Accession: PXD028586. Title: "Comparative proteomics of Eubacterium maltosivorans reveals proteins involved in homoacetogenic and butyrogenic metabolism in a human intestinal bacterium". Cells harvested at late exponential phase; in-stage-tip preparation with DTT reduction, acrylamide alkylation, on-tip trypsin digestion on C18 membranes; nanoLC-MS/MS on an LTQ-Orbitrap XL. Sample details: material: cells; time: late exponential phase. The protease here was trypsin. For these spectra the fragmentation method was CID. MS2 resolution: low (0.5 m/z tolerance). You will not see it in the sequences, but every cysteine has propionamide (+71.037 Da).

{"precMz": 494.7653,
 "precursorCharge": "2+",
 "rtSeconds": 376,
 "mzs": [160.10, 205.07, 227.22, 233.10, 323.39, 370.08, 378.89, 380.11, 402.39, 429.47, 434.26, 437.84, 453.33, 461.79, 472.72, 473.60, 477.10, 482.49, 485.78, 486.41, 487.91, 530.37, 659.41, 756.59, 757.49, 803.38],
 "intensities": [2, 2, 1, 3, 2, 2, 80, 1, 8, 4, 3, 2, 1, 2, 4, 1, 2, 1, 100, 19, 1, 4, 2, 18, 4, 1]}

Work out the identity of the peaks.
485.78 [parent-H2O++] | 378.89 [y_6++] | 756.59 [y_6] | 402.39 [y_3] | 530.37 [y_4] | 429.47 [y_7++] | 757.49 [y_6 isotope] | 233.10 [b_2] | 659.41 [y_5] | 205.07 [a_2]

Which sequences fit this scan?
MTPEKVQR
Posterior probability: 0.99

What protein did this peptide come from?
(2Fe-2S) ferredoxin domain-containing protein (CPZ25_017165, A0A4P9CBI5), residues 94 to 101.

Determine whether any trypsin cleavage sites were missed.
1, namely after K5.